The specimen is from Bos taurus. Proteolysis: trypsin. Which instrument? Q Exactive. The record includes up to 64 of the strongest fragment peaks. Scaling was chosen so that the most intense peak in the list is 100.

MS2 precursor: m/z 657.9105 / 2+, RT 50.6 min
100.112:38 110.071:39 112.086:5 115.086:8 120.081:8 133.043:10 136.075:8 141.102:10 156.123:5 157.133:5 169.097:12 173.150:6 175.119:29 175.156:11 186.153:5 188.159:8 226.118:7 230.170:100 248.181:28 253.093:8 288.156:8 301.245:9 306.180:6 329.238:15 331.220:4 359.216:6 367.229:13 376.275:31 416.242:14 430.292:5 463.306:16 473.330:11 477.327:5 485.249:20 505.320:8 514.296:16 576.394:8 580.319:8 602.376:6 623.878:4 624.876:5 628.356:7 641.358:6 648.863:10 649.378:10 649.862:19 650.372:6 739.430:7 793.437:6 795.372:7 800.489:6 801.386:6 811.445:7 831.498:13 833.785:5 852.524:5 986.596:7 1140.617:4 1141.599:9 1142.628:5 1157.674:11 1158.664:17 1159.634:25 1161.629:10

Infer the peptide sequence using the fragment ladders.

The precursor sits at m/z 657.9105 with charge 2+, so the neutral mass is 1313.806 Da.

y ladder as read from the C-terminus, with water plus a proton (19.018) as the base:
y1 376.275: +357.257 = K(+229.16)
y2 463.306: +87.031 = S
y3 576.394: +113.088 = L/I
y5 800.489: +224.095 = possibly H + S
y7 986.596: +186.107 = possibly S + V
From the last y ion to the intact peptide (MH+): 328.22 = V with the terminal +229.16

Take a proton (1.007) as the start and read the b series from the N-terminus:
b1 329.238: +328.231 = V with the terminal +229.16
b? 602.376: +273.138 = residues not identified by this step
b? 739.430: +137.054 = H
b? 852.524: +113.094 = L/I
End of the b ladder to MH+ - H2O: 444.28 = possibly K(+229.16) + S

b 602.376 plus y 800.489 differs from the neutral mass plus two protons by 87.04 = S

These singly charged ions give only part of the sequence: (tmt)-V[gap 186.107]SHLSK(tmt). Any L could be I.

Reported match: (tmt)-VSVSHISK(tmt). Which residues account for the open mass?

The gap of 186.107 is SV, calculated 186.100.
Total: 1313.807 Da calculated, 1313.806 Da from the precursor.

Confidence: high, 99%
Ion assignments: 376.275: y1 | 463.306: y2 | 576.394: y3 | 800.489: y5 | 986.596: y7 | 329.238: b1 | 602.376: b4 | 739.430: b5 | 852.524: b6 | 301.245: a1 | 110.071: imm H | 230.170: whole tag